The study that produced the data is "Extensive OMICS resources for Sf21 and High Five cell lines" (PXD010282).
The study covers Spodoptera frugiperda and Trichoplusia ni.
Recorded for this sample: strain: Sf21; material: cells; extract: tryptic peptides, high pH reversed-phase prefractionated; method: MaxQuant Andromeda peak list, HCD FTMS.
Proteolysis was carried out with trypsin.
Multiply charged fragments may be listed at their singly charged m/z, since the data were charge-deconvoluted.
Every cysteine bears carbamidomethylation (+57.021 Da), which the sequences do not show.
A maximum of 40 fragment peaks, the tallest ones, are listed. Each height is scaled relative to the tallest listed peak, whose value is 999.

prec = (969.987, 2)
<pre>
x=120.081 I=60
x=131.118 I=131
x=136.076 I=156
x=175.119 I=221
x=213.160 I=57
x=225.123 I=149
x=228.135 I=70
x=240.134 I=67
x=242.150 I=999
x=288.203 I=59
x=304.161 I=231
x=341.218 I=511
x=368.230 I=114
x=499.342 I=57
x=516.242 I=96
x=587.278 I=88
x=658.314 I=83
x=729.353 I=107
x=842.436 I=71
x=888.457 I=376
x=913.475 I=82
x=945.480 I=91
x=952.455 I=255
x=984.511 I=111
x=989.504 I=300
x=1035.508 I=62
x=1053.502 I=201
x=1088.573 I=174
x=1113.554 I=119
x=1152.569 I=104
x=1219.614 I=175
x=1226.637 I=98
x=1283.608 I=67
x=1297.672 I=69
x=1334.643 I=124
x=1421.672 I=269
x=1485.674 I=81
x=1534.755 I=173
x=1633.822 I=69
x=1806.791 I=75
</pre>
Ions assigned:
| m/z | ion |
|---|---|
| 175.119 | y1 +R |
| 288.203 | y2 +I |
| 952.455 | y7 |
| 1053.502 | y8 +T |
| 1152.569 | y9 +V |
| 1283.608 | y10 +M |
| 1485.674 | y12 +SD |
| 242.150 | b2 +IQ |
| 341.218 | b3 +V |
| 888.457 | y7-CH4SO |
| 989.504 | y8-CH4SO |
| 1088.573 | y9-CH4SO |
| 1219.614 | y10-CH4SO |
| 1334.643 | y11-CH4SO |
| 1421.672 | y12-CH4SO |
| 1534.755 | y13-CH4SO |
| 1633.822 | y14-CH4SO |
| 225.123 | b2-NH3 |
| 213.160 | int VL |
| 228.135 | int QV |
Top candidate: IQVLSDMVTPTW(+3.99)EM(+15.99)IR
Assignment confidence: 80%
Precursor neutral mass: 1937.959 Da